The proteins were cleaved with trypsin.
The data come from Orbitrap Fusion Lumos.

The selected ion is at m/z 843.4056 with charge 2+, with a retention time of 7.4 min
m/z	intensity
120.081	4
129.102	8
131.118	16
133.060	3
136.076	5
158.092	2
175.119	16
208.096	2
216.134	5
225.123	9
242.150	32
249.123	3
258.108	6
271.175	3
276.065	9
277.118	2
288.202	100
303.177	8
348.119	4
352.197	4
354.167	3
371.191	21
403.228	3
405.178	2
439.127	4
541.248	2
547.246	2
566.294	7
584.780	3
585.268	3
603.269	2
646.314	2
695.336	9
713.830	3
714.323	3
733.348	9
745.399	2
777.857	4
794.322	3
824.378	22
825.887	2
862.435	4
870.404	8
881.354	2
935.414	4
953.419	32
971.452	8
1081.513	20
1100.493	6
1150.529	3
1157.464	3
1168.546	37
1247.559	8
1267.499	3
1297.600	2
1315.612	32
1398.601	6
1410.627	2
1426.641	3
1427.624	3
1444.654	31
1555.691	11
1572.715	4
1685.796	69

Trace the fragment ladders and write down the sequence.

The neutral mass of the precursor (m/z 843.4056, 2+) is 1684.797 Da.

From a start of water plus a proton (19.018), the y ions read from the C-terminal end:
y1 175.119: +156.101 = R
y2 288.202: +113.083 = L/I
y3 403.228: +115.026 = D
y4 566.294: +163.066 = Y
y5 695.336: +129.042 = E
y6 824.378: +129.042 = E
y7 953.419: +129.041 = E
y8 1081.513: +128.094 = K
y9 1168.546: +87.033 = S
y10 1315.612: +147.066 = F
y11 1444.654: +129.042 = E
y12 1572.715: +128.061 = Q
Taking the last y ion from MH+ leaves 113.09 = L/I

b ladder, starting at 1.007 for a proton, read from the N-terminus:
b2 242.150: +241.143 = maybe L/I + Q; order not shown
b3 371.191: +129.041 = E
b ion 862.435: +491.244 = an unread stretch
b ion 1398.601: +536.166 = an unread stretch
MH+ minus water minus the last b ion: 269.19 = maybe L/I + R; order not shown

LQEFSKEEEYDIR matches; calculated mass 1684.794 Da. The steps do not tell L from I, so the letters chosen there are not shown by the ladders.

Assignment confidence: high, 99%
Peaks accounted for: immonium F 120.081, immonium Y 136.076, y1-NH3 158.092, y1 175.119, internal-SK 216.134, b2-NH3 225.123, b2 242.150, internal-EF-CO 249.123, internal-QE 258.108, y2-NH3 271.175, internal-EF 277.118, y2 288.202, b3-NH3 354.167, b3 371.191, y3 403.228, internal-QEF 405.178, y4 566.294, y9++ 584.780, y5 695.336, y11-H2O++ 713.830, y11-NH3++ 714.323, y12-H2O++ 777.857, y6 824.378, b7 862.435, y7-H2O 935.414, y7 953.419, y8 1081.513, y9-H2O 1150.529, y9 1168.546, y10-H2O 1297.600, y10 1315.612, b11 1398.601, y11-H2O 1426.641, y11-NH3 1427.624, y11 1444.654, y12-NH3 1555.691, y12 1572.715, p 1685.796